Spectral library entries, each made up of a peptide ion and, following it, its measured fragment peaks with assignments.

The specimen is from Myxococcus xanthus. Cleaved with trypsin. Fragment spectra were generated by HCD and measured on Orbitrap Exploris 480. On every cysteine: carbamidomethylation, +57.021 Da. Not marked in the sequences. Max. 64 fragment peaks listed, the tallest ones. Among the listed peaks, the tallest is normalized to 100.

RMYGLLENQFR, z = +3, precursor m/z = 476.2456
251.151 8
260.196 5
272.173 6
305.161 3 y2-NH3
322.189 13 y2
358.210 5
378.140 5
406.204 3
433.219 6 y3-NH3
439.163 3
450.243 10 y3
459.286 3
470.755 9
471.253 15
480.241 3 b8-H2O++
490.278 20
491.206 3 b4-NH3
507.185 5
508.234 45 b4
510.233 3
547.261 8 y4-NH3
561.285 3 y9-H2O++
564.289 51 y4
569.786 3
576.301 5
577.311 3
593.323 40 a5
598.264 6
612.810 4
619.285 8
620.800 5
621.185 4
621.317 100 b5
637.346 8
639.327 4
656.319 13
658.284 15
661.341 3
661.842 4
664.352 3
675.323 18 y5-H2O
676.308 20 y5-NH3
677.320 6
684.828 3
693.330 63 y5
693.473 4
704.300 5
706.412 12 a6
708.412 3
711.359 9
734.401 27 b6
743.363 3
752.418 13
771.368 7
781.405 11
782.426 5
789.394 6 y6-NH3
792.430 3
806.417 17 y6
822.431 3
823.436 4
863.449 5 b7
941.492 9
942.524 4
Confidence: 99%

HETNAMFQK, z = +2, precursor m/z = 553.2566
257.161 28 y2-H2O
258.144 54 y2-NH3
265.118 14
267.109 100 b2
273.156 19
275.171 26 y2
276.135 18 internal FQ
287.136 12 internal TNA
293.113 8
320.162 12
368.158 9 b3
387.203 10
416.180 10 b7++
421.710 8
422.242 29 y3
453.706 11
482.198 9 b4
486.306 12
499.262 10
504.238 17
517.273 10
520.779 14
535.249 10
543.785 8
544.252 25 precursor-H2O++
544.750 40 precursor-NH3++
545.244 9
555.789 13
560.280 13
608.283 15
624.319 9 y5
628.822 16
631.319 17
656.281 11 a6
666.269 12 b6-H2O
679.351 20
679.842 30
681.309 8
682.344 14
684.275 79 b6
695.284 10
729.362 8
738.361 14 y6
742.344 9
746.864 8
758.411 8
759.374 27
803.357 10 a7
807.381 10
813.336 11 b7-H2O
814.320 10 b7-NH3
821.392 8 y7-H2O
822.380 10 y7-NH3
831.348 42 b7
839.408 98 y7
840.396 57
842.409 9
875.455 12
905.434 11
906.416 17
950.442 11 y8-H2O
959.409 14 b8
968.452 52 y8
1007.458 10
Confidence: 99%

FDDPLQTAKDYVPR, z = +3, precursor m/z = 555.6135
263.103 7 b2
272.172 5 y2
285.156 9
298.177 5
323.189 2
328.187 10
339.206 2 internal PLQ
351.664 22
358.173 3
378.131 4 b3
389.238 4
408.211 3
442.272 4
449.269 4
456.733 23
484.287 4
490.242 7
502.328 3
505.805 6
514.299 3
529.334 4
530.782 3 y9-NH3++
531.276 2
534.307 5 y4
539.289 5 y9++
574.248 5
595.833 4 y10++
600.370 6
605.271 2
615.407 3
635.846 3 y11-NH3++
636.352 5
644.356 26 y11++
649.335 4 y5
664.382 3
668.406 4
669.413 7
674.310 2
701.874 10 y12++
702.320 100
703.345 2
713.457 6
750.876 2 y13-NH3++
759.386 10 y13++
762.432 3
774.409 4
777.422 4 y6
781.496 2
782.500 5
783.492 2
801.474 4
815.400 8
826.544 13
846.481 3
848.462 4 y7
888.497 3
896.523 5
897.524 27
912.458 49
927.508 3
945.527 9
949.512 7 y8
1010.616 4
1077.574 3 y9
Confidence: 99%

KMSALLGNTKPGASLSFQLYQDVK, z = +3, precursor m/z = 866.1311
260.143 19 b2
272.160 9 internal SAL
310.159 13
361.209 15 y3
418.212 12 b4
455.291 9
489.267 12 y4
496.277 8
503.295 10
514.290 17 b10-NH3++
531.297 36 b5
644.381 45 b6
652.331 25 y5
653.326 8
678.859 10
701.391 9
735.417 13 b15++
735.901 9
756.375 9
765.416 20 y6
766.404 8
770.412 12 b16-NH3++
776.903 75 y14++
779.433 11
815.446 16 b8
841.445 11
852.449 9
854.428 8
855.492 17
856.482 11
860.131 25 precursor-H2O+++
860.458 44 precursor-NH3+++
876.436 8 y7-NH3
893.467 19 y7
899.463 9 b9-NH3
916.494 45 b9
958.505 11
973.023 18 b19++
973.538 20
977.007 62 y18++
1027.531 11
1033.557 42 y19++
1035.007 9
1040.543 27 y8
1044.587 45 b10
1054.556 10 b20++
1090.099 17 y20++
1091.080 8
1125.603 12 y21++
1126.124 16
1127.571 52 y9
1160.603 11 y22-NH3++
1169.130 62 y22++
1176.112 26 b22++
1192.601 12
1225.643 11 b23++
1234.649 30 y23++
1235.147 52 y23++ iso1
1240.663 16 y10
1241.643 11
1307.615 13
1327.692 19 y11
1455.769 11 y13
1552.804 100 y14
Confidence: 99%